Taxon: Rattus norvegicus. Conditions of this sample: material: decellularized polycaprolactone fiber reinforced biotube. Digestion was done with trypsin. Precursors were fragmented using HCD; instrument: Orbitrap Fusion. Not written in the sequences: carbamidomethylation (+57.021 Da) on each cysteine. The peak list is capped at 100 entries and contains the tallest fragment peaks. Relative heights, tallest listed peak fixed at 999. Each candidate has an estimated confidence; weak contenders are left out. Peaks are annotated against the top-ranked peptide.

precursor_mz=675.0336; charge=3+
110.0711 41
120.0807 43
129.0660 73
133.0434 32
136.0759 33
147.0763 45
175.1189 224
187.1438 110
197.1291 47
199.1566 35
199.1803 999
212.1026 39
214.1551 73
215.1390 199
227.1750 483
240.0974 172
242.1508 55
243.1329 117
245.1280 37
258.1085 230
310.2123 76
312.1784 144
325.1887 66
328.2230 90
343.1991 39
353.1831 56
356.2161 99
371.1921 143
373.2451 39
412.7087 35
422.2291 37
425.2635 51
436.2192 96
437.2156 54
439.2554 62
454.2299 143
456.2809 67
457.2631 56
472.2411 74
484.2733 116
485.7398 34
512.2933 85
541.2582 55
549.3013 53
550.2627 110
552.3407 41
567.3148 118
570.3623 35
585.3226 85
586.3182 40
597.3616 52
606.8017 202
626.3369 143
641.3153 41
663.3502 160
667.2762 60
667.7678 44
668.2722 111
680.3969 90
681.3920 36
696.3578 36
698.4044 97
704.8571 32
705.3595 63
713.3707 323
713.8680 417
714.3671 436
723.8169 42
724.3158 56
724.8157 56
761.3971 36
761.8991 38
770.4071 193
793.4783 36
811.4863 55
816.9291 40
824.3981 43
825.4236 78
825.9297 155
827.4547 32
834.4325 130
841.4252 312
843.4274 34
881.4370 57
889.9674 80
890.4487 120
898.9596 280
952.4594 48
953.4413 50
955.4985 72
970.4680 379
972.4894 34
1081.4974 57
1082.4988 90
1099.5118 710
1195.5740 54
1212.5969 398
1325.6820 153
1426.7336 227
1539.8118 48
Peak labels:
mz,ion
110.0711,Imm-H
175.1189,y1
187.1438,internal IT-28
197.1291,internal IT-18
199.1803,a2
214.1551,internal QI-28
215.1390,internal IT
227.1750,b2
240.0974,internal EQ-18
242.1508,internal QI
243.1329,internal LE
258.1085,internal EQ
312.1784,y2
325.1887,internal QIT-18
328.2230,a3
343.1991,internal QIT
353.1831,internal LEQ-18
356.2161,b3
371.1921,internal LEQ
412.7087,y7-17^2+
425.2635,y3
456.2809,a4
457.2631,internal TLIE
472.2411,internal EQIT
484.2733,b4
485.7398,y8^2+
512.2933,y4
541.2582,y9-18^2+
550.2627,y9^2+
597.3616,b5
606.8017,y10^2+
626.3369,y5
663.3502,y11^2+
680.3969,b6-18
681.3920,b6-17
698.4044,b6
704.8571,y12-18^2+
705.3595,y12-17^2+
713.3707,y6
713.8680,y12^2+
714.3671,y12^2+ M+1
761.3971,y13-18^2+
761.8991,y13-17^2+
770.4071,y13^2+
793.4783,b7-18
811.4863,b7
824.3981,y7-17
825.4236,y14-18^2+
825.9297,y14-17^2+
834.4325,y14^2+
841.4252,y7
889.9674,y15-18^2+
890.4487,y15-17^2+
898.9596,y15^2+
952.4594,y8-18
953.4413,y8-17
955.4985,y16^2+
970.4680,y8
1081.4974,y9-18
1082.4988,y9-17
1099.5118,y9
1195.5740,y10-17
1212.5969,y10
1325.6820,y11
1426.7336,y12
1539.8118,y13
Putative peptide: LLEQITLIEEQSNSLHR, very high, 99%
Mods: none
Molecular formula: C87H147N25O30
Share of listed intensity explained: 84%
Bond coverage: 16 of 16
Neutral mass: 2022.079 Da